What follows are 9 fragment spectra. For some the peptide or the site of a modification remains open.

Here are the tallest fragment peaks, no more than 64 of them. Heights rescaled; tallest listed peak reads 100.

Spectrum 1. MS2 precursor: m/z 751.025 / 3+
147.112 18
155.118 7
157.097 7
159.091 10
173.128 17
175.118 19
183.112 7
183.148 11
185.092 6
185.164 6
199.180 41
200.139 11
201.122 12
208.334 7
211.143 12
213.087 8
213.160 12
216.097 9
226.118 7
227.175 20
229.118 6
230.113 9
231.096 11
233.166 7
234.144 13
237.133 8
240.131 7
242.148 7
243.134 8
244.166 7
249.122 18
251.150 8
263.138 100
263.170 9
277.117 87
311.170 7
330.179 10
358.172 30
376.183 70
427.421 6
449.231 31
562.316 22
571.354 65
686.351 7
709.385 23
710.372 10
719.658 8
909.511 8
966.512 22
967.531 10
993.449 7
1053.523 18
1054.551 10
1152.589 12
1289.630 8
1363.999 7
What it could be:
1) QEIMNETFEYGSLFLGSASK - strong
Modified residues: none; Theoretical neutral mass: 2250.0515 Da; Share of listed intensity explained: 16%; Residues whose order the peaks leave open: Q1-F8, E9-Y10, S12-L13, G16-A18
Labelled peaks: 147.112 is y1 | 234.144 is y2 | 449.231 is y5 | 562.316 is y6 | 709.385 is y7 | 909.511 is y9 | 966.512 is y10 | 993.449 is b8 | 230.113 is a2

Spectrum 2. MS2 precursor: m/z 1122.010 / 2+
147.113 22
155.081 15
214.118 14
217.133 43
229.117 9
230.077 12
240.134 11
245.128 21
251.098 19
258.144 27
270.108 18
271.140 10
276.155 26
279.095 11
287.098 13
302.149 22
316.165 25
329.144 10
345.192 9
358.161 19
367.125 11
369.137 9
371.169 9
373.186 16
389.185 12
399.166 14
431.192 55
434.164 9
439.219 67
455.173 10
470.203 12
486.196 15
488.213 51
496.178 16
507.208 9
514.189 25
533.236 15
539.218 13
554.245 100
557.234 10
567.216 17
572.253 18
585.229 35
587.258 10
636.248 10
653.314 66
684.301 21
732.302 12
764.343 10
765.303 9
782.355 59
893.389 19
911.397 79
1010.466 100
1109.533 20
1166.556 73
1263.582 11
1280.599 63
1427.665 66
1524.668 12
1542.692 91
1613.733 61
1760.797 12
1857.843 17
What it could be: none found

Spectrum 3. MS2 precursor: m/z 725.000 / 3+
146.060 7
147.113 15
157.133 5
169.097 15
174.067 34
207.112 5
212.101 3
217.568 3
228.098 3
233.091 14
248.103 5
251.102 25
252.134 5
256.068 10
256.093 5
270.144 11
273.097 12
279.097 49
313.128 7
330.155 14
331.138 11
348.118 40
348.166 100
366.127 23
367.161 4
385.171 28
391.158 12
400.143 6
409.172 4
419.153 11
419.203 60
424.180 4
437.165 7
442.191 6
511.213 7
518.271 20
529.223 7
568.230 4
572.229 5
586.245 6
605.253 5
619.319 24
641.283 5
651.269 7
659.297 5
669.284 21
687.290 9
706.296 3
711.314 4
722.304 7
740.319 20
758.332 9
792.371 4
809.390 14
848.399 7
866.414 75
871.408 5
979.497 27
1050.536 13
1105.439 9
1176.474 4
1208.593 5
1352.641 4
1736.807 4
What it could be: no reliable match

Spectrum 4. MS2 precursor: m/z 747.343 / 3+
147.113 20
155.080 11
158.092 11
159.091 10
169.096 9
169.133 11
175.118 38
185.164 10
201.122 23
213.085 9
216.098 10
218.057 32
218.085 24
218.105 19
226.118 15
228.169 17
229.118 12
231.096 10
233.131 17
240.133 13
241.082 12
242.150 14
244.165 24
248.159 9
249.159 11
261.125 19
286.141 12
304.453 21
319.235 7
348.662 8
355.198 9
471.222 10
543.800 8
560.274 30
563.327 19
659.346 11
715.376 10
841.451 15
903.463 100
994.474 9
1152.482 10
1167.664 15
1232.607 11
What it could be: no reliable match

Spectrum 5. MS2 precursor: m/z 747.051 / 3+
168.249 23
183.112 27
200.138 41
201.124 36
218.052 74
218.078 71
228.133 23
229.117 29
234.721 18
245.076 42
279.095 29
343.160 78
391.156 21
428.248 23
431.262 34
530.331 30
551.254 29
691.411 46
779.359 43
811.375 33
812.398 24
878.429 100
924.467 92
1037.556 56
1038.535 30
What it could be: none found

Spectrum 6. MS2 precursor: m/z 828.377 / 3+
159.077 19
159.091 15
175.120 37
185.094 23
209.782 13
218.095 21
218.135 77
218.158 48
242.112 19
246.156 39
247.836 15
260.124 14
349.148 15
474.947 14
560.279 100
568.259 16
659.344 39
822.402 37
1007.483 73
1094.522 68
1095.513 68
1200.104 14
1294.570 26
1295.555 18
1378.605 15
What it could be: none found

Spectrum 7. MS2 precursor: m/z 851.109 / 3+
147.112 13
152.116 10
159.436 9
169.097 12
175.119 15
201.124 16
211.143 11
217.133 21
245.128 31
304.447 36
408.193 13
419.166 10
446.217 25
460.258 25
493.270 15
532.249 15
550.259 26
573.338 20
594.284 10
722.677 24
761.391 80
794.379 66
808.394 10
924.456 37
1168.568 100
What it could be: no confident match

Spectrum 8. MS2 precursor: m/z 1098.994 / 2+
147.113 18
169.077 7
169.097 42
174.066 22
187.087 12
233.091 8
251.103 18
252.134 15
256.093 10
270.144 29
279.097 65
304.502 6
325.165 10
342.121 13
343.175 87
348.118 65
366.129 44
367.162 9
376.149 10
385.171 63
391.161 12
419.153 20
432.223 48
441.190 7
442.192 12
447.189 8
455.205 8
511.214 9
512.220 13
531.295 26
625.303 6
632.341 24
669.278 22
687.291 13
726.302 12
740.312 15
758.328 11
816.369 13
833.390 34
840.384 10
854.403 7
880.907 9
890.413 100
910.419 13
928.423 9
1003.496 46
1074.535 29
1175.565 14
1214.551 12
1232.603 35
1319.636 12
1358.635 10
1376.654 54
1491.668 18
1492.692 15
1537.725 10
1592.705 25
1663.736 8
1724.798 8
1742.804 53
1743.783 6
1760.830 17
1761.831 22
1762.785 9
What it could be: no peptide assigned

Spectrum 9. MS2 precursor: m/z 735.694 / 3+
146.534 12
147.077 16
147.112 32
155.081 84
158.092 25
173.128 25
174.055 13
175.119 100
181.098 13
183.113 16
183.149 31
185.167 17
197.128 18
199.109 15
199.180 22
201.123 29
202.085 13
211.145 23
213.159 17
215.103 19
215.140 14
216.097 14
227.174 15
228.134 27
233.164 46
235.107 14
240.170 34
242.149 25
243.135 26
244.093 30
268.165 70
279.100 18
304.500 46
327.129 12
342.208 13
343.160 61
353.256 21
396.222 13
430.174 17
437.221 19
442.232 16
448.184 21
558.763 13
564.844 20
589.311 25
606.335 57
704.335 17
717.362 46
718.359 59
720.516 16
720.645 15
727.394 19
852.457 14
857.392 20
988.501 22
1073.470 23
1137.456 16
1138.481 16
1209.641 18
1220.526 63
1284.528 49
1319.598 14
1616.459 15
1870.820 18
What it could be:
1) GPLLVQDVVFTDEM[Oxidation]AHFDR - strong
Modified residues: oxidation on M14; Theoretical neutral mass: 2204.0572 Da; Share of listed intensity explained: 34%; Residues whose order the peaks leave open: G1-P2, L4-V9, T11-D18
Labelled peaks: 175.119 is y1 | 1137.456 is y9 | 1284.528 is y10 | 155.081 is b2 | 268.165 is b3 | 158.092 is y1-NH3 | 857.392 is y7-CH4SO | 1073.470 is y9-CH4SO | 1220.526 is y10-CH4SO | 1319.598 is y11-CH4SO | 240.170 is a3 | 343.160 is int VQD | 442.232 is int VQDV

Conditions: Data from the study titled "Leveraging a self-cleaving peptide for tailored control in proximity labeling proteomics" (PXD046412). Taxon: Homo sapiens. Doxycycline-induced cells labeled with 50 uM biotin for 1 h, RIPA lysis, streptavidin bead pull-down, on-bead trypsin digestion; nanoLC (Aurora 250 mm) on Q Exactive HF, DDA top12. The peptides come from proteins digested with trypsin. Acquisition instrument: Q Exactive HF. Fragment m/z values are singly charged equivalents where a charge could be assigned, and as recorded otherwise.